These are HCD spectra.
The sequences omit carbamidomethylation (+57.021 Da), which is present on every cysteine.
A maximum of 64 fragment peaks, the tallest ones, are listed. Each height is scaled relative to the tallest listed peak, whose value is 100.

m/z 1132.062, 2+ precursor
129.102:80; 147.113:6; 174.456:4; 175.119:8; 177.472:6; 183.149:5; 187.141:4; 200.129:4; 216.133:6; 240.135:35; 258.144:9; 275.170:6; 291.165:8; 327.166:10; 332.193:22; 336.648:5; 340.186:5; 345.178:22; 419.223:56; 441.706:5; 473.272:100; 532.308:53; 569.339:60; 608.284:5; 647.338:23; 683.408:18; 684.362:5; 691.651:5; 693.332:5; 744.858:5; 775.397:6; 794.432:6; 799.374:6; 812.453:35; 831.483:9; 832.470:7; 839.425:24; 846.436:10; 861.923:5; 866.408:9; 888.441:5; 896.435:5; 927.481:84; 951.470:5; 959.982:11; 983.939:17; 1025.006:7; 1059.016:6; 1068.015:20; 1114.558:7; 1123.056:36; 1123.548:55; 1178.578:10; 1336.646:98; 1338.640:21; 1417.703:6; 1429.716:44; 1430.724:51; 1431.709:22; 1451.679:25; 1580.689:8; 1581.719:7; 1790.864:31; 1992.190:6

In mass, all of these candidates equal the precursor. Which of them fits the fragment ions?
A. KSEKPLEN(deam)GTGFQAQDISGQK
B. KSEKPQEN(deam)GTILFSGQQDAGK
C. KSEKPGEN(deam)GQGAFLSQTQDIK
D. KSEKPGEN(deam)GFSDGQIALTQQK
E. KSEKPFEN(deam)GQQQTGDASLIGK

Option A, KSEKPLEN(deam)GTGFQAQDISGQK. Matches among the b and y ions: 25 for A, 9 for B, 8 for C, 9 for D and 10 for E.

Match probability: 0.99
Labelled peaks: 129.10 [y1-18], 147.11 [y1], 216.13 [b2], 258.14 [y2-17], 275.17 [y2], 327.17 [b3-18], 332.19 [y3], 340.19 [int. PLE], 345.18 [b3], 419.22 [y4], 473.27 [b4], 532.31 [y5], 647.34 [y6], 683.41 [b6], 744.86 [b14^2+], 775.40 [y7], 794.43 [b7-18], 812.45 [b7], 846.44 [y8], 866.41 [b16^2+], 927.48 [b8], 951.47 [y18-17^2+], 959.98 [y18^2+], 1059.02 [b20^2+], 1068.02 [y20^2+], 1123.06 [prec-18^2+], 1123.55 [prec-17^2+], 1178.58 [y11], 1336.65 [y13], 1417.70 [b13], 1451.68 [y14], 1580.69 [y15], 1790.86 [y17]